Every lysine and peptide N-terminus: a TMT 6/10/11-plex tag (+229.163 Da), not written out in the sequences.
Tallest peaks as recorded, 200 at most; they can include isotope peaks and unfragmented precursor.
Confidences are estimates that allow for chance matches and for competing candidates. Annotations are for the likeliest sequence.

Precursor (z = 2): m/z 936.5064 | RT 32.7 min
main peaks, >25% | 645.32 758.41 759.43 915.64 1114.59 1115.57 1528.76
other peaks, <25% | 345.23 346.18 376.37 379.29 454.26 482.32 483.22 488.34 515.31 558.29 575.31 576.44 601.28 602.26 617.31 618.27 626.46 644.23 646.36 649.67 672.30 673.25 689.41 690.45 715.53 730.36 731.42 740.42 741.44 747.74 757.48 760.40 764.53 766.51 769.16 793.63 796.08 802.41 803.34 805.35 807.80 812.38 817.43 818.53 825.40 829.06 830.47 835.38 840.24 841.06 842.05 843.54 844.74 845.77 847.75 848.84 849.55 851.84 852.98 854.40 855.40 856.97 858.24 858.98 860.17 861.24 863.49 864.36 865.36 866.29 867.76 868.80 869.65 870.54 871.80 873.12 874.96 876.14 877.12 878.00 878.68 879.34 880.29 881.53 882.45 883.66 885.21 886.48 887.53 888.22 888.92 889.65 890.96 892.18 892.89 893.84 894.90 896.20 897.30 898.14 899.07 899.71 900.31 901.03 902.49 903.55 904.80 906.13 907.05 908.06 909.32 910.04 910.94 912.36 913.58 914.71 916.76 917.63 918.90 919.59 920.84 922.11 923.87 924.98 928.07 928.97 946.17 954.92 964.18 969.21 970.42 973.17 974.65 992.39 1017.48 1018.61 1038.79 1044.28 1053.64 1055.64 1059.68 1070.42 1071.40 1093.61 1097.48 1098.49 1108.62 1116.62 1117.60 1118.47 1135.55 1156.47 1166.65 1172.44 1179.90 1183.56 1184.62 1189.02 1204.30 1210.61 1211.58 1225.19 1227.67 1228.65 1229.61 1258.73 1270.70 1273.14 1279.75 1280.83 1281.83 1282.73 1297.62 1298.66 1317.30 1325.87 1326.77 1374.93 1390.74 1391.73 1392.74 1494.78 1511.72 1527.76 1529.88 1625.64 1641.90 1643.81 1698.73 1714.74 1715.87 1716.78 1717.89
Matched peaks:
345.23 b1
454.26 a2
482.32 b2
483.22 b2 M+1
575.31 y5
617.31 a3
645.32 b3
646.36 b3 M+1
672.30 y6-NH3
689.41 y6
730.36 a4
740.42 b4-H2O
758.41 b4
802.41 y7
903.55 y8
1114.59 y10
1183.56 b8
1227.67 y11
1297.62 b9
1390.74 y12
1527.76 y13
Sequence: DHYIPNTLNPVFGR
Confidence: confident
Other candidates: none close
Monoisotopic mass: 1870.9893 Da
Intensity explained: 27%
Backbone bonds with an ion: 8 of 13
Measured neutral mass: 1870.998 Da
Residues whose order the peaks leave open: P5-N6, P10-R14

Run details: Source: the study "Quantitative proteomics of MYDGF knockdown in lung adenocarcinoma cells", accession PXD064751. Sample origin: Homo sapiens. Proteolytic enzyme: trypsin. MS/MS on Orbitrap Fusion Lumos, fragmentation by CID. Fragment masses are of low resolution, good to about 0.5 m/z.